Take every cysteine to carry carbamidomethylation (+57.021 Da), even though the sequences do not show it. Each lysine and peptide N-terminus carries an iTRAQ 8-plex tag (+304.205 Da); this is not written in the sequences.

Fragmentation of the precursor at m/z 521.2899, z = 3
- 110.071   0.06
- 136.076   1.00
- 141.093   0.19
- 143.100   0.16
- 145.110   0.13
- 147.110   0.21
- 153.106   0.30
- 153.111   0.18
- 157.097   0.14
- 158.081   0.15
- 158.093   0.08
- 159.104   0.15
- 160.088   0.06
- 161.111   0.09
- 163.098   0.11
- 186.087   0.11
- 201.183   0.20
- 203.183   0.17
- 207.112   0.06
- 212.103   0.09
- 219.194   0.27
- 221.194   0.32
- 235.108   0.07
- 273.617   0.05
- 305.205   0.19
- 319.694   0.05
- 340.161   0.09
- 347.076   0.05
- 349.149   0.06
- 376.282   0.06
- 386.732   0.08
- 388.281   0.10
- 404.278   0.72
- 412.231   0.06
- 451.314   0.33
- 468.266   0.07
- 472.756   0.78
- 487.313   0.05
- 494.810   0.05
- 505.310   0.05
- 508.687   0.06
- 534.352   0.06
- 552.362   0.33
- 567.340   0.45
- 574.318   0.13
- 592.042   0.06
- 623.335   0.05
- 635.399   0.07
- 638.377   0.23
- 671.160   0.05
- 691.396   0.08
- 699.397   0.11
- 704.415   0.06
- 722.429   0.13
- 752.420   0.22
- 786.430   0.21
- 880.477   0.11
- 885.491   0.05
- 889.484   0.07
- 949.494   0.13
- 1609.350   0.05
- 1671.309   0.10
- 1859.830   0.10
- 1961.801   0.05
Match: VDYQETAK (confidence 0.95)
Monoisotopic mass: 1560.8609 Da
Precursor mass error: -8.3 ppm
Observed mass: 1560.848 Da
Stretches of unproven order: D2-Y3, E5-A7
Identified fragments:
136.076: Y immonium
376.282: a_1+
404.278: b_1+
451.314: y_1+
505.310: y_2-NH3+
752.420: y_4+
880.477: y_5+

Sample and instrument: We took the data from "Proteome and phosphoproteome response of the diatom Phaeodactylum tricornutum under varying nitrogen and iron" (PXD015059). Taxon: Phaeodactylum tricornutum. Instrument: LTQ Orbitrap Velos.